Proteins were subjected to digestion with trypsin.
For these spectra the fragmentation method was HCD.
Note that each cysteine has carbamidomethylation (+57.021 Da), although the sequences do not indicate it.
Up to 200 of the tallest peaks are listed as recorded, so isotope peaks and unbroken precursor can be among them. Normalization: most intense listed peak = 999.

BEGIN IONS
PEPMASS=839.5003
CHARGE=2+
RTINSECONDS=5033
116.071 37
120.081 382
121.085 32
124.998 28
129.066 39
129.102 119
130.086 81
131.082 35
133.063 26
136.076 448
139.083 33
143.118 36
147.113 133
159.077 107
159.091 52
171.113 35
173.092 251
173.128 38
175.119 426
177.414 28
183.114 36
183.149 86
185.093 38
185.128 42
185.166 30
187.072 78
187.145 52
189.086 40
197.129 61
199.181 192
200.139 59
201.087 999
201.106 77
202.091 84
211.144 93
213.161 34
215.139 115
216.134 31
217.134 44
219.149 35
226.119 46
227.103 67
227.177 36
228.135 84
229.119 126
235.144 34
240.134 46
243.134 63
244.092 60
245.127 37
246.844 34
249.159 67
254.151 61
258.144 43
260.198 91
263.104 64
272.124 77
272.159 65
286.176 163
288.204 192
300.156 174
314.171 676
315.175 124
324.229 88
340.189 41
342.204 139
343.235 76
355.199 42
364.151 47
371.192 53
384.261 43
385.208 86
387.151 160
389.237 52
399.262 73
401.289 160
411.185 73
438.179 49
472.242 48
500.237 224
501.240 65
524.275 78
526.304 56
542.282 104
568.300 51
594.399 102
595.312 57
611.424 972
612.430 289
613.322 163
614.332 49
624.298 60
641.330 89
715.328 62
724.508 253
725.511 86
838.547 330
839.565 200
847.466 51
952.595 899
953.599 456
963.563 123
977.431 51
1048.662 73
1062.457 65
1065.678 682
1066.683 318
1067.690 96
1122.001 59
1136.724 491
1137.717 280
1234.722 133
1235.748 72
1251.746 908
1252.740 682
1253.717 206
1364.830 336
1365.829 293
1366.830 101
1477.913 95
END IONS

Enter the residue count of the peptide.
A total of 15 residues.

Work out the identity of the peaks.
y1 +R = 175.119, y2 +I = 288.204, y3 +L = 401.289, y5 +PI = 611.424, y6 +L = 724.508, y8 +NN = 952.595, y9 +L = 1065.678, y10 +A = 1136.724, y11 +D = 1251.746, y12 +I = 1364.830, y13 +I = 1477.913, b2 +AE = 201.087, b3 +I = 314.171, b5 +ID = 542.282, b6 +A = 613.322, y3-NH3 = 384.261, y5-NH3 = 594.399, y9-NH3 = 1048.662, y11-NH3 = 1234.722, b5-H2O = 524.275, b6-H2O = 595.312, a2 = 173.092, a3 = 286.176, DA-CO internal = 159.077, LP-CO internal = 183.149, AL internal = 185.128, DA internal = 187.072, II-CO internal = 199.181, LN-CO internal = 200.139, LP internal = 211.144, EI-CO internal = 215.139, II internal = 227.177, LN internal = 228.135, ID internal = 229.119, EI internal = 243.134, IDA internal = 300.156, LPI internal = 324.229, IID internal = 342.204, b2 13C = 202.091, b3 13C = 315.175, y5 13C = 612.430, y6 13C = 725.511, y8 13C = 953.599, y9 13C = 1066.683, y9 13C2 = 1067.690, y10 13C = 1137.717, y11 13C = 1252.740, y12 13C = 1365.829, y12 13C2 = 1366.830

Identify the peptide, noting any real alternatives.
AEIIDALNNLPILIR
Assignment confidence: 99%
Lower-ranked matches: n/a

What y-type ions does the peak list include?
y1, y2, y3, y5, y6, y8, y9, y10, y11, y12 and y13.

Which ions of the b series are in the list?
b2, b3, b5 and b6.